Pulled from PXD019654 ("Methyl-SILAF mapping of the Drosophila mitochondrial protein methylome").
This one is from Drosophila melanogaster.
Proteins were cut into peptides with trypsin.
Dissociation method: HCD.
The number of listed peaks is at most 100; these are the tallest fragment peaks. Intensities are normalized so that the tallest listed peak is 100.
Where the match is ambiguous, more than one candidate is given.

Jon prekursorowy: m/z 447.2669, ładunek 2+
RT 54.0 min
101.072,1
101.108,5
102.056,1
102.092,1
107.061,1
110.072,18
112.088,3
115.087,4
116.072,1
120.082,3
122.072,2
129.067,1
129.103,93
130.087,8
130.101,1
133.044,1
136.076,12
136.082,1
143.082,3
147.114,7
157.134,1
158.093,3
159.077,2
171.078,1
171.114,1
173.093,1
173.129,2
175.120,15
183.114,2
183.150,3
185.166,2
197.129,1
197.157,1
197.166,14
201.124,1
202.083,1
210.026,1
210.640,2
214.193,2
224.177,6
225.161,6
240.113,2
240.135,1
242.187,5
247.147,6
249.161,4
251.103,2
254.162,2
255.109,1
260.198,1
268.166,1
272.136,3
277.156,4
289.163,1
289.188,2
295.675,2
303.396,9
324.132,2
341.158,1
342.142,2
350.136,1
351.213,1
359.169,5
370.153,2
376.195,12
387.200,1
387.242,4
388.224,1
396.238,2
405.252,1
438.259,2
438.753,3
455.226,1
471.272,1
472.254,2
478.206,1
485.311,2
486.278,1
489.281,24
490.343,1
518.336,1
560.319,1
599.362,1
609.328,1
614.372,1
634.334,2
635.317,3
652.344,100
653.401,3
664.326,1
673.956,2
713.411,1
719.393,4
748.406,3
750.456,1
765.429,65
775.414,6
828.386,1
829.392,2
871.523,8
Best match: KLYLSNR (99%)
Theoretical neutral mass: 892.5131 Da | Explained intensity: 54% | Cleavages seen: 6 of 6 | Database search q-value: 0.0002 | Protein: Glycine cleavage system P protein (Gldc, Q9VH09) | Location: 192-198 | Species: Drosophila melanogaster | Observed mass: 892.519 Da | Residues the ladder does not order: none
Peak assignments:
175.120,y1
289.163,y2
376.195,y3
489.281,y4
652.344,y5
765.429,y6
242.187,b2
405.252,b3
518.336,b4
158.093,y1-NH3
272.136,y2-NH3
359.169,y3-NH3
471.272,y4-H2O
472.254,y4-NH3
634.334,y5-H2O
635.317,y5-NH3
748.406,y6-NH3
224.177,b2-H2O
225.161,b2-NH3
387.242,b3-H2O
388.224,b3-NH3
101.108,a1
214.193,a2
490.343,a4
438.259,precursor-H2O++
438.753,precursor-NH3++
173.129,int. LS-CO
183.114,int. LS-H2O
201.124,int. LS
202.083,int. SN
249.161,int. LY-CO
277.156,int. LY
112.088,imm(R-NH3)
136.076,imm(Y)